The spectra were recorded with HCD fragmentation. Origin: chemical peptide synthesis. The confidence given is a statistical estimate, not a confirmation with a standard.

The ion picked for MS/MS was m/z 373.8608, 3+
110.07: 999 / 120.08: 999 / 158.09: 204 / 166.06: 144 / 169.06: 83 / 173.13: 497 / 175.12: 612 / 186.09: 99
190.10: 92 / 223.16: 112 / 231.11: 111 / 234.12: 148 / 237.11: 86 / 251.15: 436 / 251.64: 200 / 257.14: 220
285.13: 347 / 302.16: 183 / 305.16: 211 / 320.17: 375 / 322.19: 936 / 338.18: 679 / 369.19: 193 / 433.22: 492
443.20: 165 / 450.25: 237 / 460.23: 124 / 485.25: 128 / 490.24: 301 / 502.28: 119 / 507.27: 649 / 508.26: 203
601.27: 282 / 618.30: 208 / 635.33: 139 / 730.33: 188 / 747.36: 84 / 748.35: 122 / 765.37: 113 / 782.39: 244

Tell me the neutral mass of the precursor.
1118.561 Da, obtained as 3 × (m/z − 1.00728).

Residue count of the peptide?
Residues: 9.

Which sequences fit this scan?
SLHFQGQFR
Reliability: 99%

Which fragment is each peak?
| m/z | ion |
|---|---|
| 175.12 | y1 |
| 322.19 | y2 |
| 450.25 | y3 |
| 507.27 | y4 |
| 635.33 | y5 |
| 782.39 | y6 |
| 460.23 | y7(2+) |
| 338.18 | b3 |
| 485.25 | b4 |
| 158.09 | y1-NH3 |
| 305.16 | y2-NH3 |
| 433.22 | y3-NH3 |
| 490.24 | y4-NH3 |
| 618.30 | y5-NH3 |
| 765.37 | y6-NH3 |
| 508.26 | y8-NH3(2+) |
| 320.17 | b3-H2O |
| 234.12 | b4-H2O(2+) |
| 173.13 | a2 |
| 186.09 | int(QG) |
| 223.16 | int(LH-CO) |
| 251.15 | int(LH) |
| 257.14 | int(HF-CO) |
| 285.13 | int(HF) |
| 110.07 | H immonium |
| 120.08 | F immonium |

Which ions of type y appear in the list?
y1, y2, y3, y4, y5, y6 and y7.

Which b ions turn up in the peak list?
b3 and b4.

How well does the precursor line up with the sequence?
Theoretical m/z = 373.8613, thus error = -1.4 ppm.

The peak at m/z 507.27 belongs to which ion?
Peak at m/z 507.27, assigned y4: the last 4 residues (GQFR), charge 1+.